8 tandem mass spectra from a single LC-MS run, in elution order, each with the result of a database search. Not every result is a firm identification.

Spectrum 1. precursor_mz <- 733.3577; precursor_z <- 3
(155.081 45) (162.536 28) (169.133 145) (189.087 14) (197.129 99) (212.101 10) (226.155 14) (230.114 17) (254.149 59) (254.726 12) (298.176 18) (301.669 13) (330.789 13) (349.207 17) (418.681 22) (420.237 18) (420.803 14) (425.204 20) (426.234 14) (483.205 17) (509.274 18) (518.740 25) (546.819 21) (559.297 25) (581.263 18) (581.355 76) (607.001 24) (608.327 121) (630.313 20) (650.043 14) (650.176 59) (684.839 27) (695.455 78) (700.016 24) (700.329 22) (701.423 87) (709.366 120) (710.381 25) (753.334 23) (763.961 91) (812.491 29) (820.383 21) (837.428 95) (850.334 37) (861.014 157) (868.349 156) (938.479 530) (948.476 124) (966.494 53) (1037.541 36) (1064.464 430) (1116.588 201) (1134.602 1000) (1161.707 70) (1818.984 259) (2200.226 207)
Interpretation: TSTS(ph)PAKDPVPVTQTTSATTK
Estimated confidence: 85%
Next best: TST(ph)SPAKDPVPVTQTTSATTK 10%
The peaks do not settle the modification site.
Mods: phosphorylation on S4; Theoretical neutral mass: 2197.0515 Da; Neutral mass: 2197.051 Da
Peak labels (first sequence):
349.207 y(3)
420.237 y(4)
608.327 y(6)
709.366 y(7)
837.428 y(8)
938.479 y(9)
1037.541 y(10)
1134.602 y(11)
189.087 b(2)
868.349 b(8)
483.205 b(9)²⁺
1064.464 b(10)
581.263 b(11)²⁺
1116.588 y(11)-H2O
559.297 y(11)-NH3²⁺
850.334 b(8)-H2O
966.494 b(10)-H3PO4
169.133 internal PV-CO
197.129 internal PV
212.101 internal TQ-H2O
230.114 internal TQ
298.176 internal PVT
426.234 internal PVTQ
509.274 internal PAKDP

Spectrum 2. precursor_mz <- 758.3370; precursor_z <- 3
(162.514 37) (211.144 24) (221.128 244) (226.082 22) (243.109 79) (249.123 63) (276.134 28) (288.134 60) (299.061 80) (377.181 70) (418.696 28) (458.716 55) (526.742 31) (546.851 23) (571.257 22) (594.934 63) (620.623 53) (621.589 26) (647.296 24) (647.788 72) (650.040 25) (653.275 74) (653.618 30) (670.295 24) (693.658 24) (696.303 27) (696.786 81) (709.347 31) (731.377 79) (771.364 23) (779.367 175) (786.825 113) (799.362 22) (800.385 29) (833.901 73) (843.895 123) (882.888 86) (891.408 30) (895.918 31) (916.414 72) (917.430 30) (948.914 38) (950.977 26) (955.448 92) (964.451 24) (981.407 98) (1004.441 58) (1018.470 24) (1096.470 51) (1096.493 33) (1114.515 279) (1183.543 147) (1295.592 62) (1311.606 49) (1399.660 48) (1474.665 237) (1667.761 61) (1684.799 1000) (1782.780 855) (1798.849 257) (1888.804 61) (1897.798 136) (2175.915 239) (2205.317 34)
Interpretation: TFQNPLYQS(ph)PTHGSQSASSR
Estimated confidence: 90%
Mods: phosphorylation on S9; Theoretical neutral mass: 2271.9910 Da; Neutral mass: 2271.989 Da
Peak labels:
779.367 y(8)
916.414 y(9)
458.716 y(9)²⁺
1114.515 y(11)
786.825 y(14)²⁺
1782.780 y(16)
948.914 y(17)²⁺
249.123 b(2)
377.181 b(3)
1183.543 y(12)-H3PO4
1311.606 y(13)-H3PO4
696.786 y(13)-NH3²⁺
1474.665 y(14)-H3PO4
1684.799 y(16)-H3PO4
882.888 y(16)-H2O²⁺
1798.849 y(17)-H3PO4
1004.441 y(18)-NH3²⁺
571.257 b(5)-NH3
221.128 a(2)
211.144 internal PL
243.109 internal QN
276.134 internal FQ

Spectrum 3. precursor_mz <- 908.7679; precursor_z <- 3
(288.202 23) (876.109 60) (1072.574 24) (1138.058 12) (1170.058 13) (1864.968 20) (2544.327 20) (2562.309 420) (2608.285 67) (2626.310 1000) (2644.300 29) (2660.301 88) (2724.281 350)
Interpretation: KLEM(ox)EDRPLS(ph)VEEERELQELR
Estimated confidence: 60%
Neutral mass: 2723.282 Da
Peak labels:
288.202 y(2)
1072.574 y(8)
1864.968 y(15)-H3PO4
1170.058 b(19)-H3PO4²⁺
876.109 precursor-H3PO4³⁺
2724.281 precursor

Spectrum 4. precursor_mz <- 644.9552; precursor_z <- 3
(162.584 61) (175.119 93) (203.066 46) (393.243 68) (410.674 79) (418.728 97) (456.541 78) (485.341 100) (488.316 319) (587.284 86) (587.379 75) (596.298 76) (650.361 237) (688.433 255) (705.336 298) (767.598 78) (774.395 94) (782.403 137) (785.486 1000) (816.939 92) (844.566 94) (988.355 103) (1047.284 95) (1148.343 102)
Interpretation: DSS(ph)PSRDYC(cam)PTVTVLR
Estimated confidence: 95%
Mods: phosphorylation on S3 and carbamidomethylation on C9; Theoretical neutral mass: 1931.8448 Da; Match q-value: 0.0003; Neutral mass: 1931.844 Da
Peak labels:
175.119 y(1)
488.316 y(4)
587.379 y(5)
688.433 y(6)
785.486 y(7)
393.243 y(7)²⁺
782.403 y(13)²⁺
203.066 b(2)
988.355 b(8)

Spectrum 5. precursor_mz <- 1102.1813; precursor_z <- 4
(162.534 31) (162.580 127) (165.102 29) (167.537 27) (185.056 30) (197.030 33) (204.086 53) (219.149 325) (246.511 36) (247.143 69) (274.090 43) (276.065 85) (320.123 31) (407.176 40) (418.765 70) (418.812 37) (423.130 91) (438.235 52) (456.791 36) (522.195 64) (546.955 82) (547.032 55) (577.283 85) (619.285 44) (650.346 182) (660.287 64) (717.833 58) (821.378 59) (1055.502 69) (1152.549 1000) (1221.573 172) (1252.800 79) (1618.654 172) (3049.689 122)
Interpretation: VFC(cam)DIC(cam)DC(cam)FDLHDTEDC(cam)PTQMQSPDS(ph)PPHTTYHGSR
Estimated confidence: 90%
Mods: carbamidomethylation on C3, carbamidomethylation on C6, carbamidomethylation on C8, carbamidomethylation on C17 and phosphorylation on S26; Theoretical neutral mass: 4404.6952 Da; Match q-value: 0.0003; Neutral mass: 4404.696 Da
Peak labels:
619.285 y(5)
821.378 y(7)
1055.502 y(9)
1152.549 y(10)
660.287 y(11)²⁺
1618.654 y(14)
247.143 b(2)
407.176 b(3)
522.195 b(4)
1221.573 y(11)-H3PO4
219.149 a(2)
276.065 internal C(cam)D
423.130 internal FC(cam)D

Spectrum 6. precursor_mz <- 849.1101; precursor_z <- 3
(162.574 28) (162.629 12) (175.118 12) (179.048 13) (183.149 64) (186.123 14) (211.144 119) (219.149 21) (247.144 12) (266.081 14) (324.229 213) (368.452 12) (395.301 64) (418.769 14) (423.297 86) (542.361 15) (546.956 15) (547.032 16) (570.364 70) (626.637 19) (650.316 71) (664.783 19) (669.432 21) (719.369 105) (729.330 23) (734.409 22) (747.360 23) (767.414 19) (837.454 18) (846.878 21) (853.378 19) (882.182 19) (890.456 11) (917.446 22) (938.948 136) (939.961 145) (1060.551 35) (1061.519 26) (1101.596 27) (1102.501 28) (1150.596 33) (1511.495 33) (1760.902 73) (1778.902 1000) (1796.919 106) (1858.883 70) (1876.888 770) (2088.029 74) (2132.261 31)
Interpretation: FVPLLVPAGSAPTVRPGS(ph)PSTSTAR
Estimated confidence: 85%
Next best: FVPLLVPAGSAPT(ph)VRPGSPSTSTAR 5%
The peaks do not settle the modification site.
Mods: phosphorylation on S18; Theoretical neutral mass: 2544.3101 Da; Neutral mass: 2544.308 Da
Peak labels (first sequence):
175.118 y(1)
719.369 y(7)
747.360 y(14)²⁺
1876.888 y(19)
938.948 y(19)²⁺
247.144 b(2)
570.364 b(5)
669.432 b(6)
1150.596 b(23)²⁺
1778.902 y(19)-H3PO4
1858.883 y(19)-H2O
1101.596 b(23)-H3PO4²⁺
219.149 a(2)
183.149 internal PL-CO
211.144 internal PL
324.229 internal PLL
423.297 internal VPLL

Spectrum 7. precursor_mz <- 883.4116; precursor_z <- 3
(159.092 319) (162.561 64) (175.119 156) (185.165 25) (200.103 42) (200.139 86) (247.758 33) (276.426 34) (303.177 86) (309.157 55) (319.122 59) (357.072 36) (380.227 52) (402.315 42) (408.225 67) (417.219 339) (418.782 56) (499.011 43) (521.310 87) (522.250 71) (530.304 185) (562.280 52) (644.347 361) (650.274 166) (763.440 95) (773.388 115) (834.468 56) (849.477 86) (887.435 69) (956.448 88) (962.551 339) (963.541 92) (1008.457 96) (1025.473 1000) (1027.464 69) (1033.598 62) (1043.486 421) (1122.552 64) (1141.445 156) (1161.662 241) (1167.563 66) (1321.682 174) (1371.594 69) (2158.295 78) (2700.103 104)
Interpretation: AKPPNVLEIAQC(cam)WSS(ph)NENLNQR
Estimated confidence: 95%
Mods: carbamidomethylation on C12 and phosphorylation on S15; Theoretical neutral mass: 2647.2214 Da; Neutral mass: 2647.213 Da
Peak labels:
175.119 y(1)
303.177 y(2)
417.219 y(3)
530.304 y(4)
644.347 y(5)
773.388 y(6)
887.435 y(7)
1141.445 y(9)
200.139 b(2)
849.477 b(8)
962.551 b(9)
1033.598 b(10)
1161.662 b(11)
1321.682 b(12)
956.448 y(8)-H3PO4
1043.486 y(9)-H3PO4
522.250 y(9)-H3PO4²⁺
200.103 internal AQ
309.157 internal PPN
408.225 internal PPNV
521.310 internal PPNVL
159.092 Imm-W

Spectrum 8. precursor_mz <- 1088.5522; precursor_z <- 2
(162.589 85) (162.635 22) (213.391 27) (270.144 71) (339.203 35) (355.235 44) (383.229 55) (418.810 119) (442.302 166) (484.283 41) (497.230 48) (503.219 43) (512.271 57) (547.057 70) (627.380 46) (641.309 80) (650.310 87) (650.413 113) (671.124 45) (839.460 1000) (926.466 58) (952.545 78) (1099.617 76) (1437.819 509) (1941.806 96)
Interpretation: S(ph)ISIEEPQLFIPDNAPVVK
Estimated confidence: 65%
Next best: SIS(ph)IEEPQLFIPDNAPVVK 35%
The peaks do not settle the modification site.
Neutral mass: 2175.090 Da
Peak labels (first sequence):
442.302 y(4)
627.380 y(6)
839.460 y(8)
952.545 y(9)
1099.617 y(10)
1437.819 y(13)
270.144 b(3)-H3PO4
383.229 b(4)-H3PO4
512.271 b(5)-H3PO4
641.309 b(6)-H3PO4
339.203 internal PQL

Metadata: Derived from Carassius carassius. The sample: material: brain; extract: phosphopeptides (TiO2 enrichment). Enzymatic digestion was performed using trypsin. MS used: Q Exactive.